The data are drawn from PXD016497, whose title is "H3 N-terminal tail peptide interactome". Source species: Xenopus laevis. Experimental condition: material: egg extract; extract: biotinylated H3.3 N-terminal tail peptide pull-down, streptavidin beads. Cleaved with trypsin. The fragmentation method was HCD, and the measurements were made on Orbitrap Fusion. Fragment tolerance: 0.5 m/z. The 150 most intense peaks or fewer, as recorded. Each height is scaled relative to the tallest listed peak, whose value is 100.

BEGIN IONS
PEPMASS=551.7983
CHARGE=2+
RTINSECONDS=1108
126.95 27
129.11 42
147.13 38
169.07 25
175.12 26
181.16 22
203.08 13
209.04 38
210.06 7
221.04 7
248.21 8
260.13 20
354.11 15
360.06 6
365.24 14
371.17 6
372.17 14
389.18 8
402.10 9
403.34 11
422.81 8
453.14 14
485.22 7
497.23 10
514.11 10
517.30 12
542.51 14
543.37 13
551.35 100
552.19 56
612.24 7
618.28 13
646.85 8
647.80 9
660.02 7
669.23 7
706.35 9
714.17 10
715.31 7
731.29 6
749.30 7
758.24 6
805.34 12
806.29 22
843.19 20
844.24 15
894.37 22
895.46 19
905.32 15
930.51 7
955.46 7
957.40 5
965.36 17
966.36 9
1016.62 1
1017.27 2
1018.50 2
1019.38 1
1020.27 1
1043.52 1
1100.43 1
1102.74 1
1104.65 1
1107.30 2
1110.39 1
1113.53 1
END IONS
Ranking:
  HAYLTGAEIK (99%)
Modifications: none
Molecular formula: C50H79N13O15
Mass error: +0.2 ppm
Bonds covered: 8 of 9
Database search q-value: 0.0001
Annotated peaks: y(1)-H2O 129.11 | y(1) 147.13 | b(2) 209.04 | a(2) 181.16 | y(8) 894.37 | b(8) 843.19 | y(2) 260.13 | y(9) 965.36 | b(3)-H2O 354.11 | b(3) 372.17 | precursor-H2O++ 542.51 | y(6) 618.28 | y(5) 517.30 | b(7) 714.17 | y(9) isotope 966.36 | y(3) 389.18 | b(4) 485.22 | y(3)-H2O 371.17 | y(7) 731.29